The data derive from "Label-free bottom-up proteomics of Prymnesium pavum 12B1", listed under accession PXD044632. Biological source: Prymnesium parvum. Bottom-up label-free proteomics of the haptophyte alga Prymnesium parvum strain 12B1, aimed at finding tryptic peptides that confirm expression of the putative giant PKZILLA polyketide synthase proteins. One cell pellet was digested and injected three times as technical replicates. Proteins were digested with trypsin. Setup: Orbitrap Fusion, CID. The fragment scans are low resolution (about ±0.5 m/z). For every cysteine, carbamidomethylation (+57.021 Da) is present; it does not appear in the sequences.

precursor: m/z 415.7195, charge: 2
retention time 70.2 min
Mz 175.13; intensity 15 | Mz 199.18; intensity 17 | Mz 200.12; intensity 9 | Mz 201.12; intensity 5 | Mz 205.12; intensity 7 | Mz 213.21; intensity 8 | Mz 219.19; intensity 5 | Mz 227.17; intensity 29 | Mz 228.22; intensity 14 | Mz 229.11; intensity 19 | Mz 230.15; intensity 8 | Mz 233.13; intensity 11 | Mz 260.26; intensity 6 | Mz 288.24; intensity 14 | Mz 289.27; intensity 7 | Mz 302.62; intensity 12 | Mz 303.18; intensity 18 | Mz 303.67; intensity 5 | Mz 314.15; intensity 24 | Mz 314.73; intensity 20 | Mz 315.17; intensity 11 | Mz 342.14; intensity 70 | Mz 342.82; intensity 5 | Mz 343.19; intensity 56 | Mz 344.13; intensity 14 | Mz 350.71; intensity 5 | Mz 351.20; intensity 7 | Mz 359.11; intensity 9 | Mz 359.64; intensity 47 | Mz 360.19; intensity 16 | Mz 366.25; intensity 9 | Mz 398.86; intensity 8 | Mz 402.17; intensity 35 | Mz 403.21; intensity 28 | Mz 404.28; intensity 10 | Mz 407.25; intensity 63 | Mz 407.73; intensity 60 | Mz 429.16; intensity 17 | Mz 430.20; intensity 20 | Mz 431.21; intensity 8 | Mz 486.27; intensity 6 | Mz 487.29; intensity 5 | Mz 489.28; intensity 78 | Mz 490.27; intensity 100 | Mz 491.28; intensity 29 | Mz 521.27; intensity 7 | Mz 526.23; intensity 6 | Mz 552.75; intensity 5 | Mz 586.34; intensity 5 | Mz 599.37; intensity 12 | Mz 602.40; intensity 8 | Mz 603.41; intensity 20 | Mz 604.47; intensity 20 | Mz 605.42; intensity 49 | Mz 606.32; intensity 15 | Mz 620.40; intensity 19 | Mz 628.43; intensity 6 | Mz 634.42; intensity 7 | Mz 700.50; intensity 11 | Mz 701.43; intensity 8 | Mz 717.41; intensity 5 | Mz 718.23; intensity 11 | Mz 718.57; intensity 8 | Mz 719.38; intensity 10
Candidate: [Acetyl]-ADLSNLR
Assignment confidence: 0.99
Runners-up: n/a
Mods: acetylation on the N-terminus | Formula: C34H59N11O13 | Calculated monoisotopic mass: 829.4294 Da | Protein: Adenosine kinase (AB1Y20_022807, A0AB34JEE0) | Position in protein: 2-8 | Protein's organism: Prymnesium parvum | Observed mass: 829.424 Da
Explained peaks:
- y1, 175.13
- y2, 288.24
- y3, 402.17
- y4, 489.28
- y5, 602.40
- y6, 717.41
- y6^2+, 359.64
- b2, 229.11
- b3, 342.14
- b4, 429.16
- b5-17, 526.23
- a3, 314.15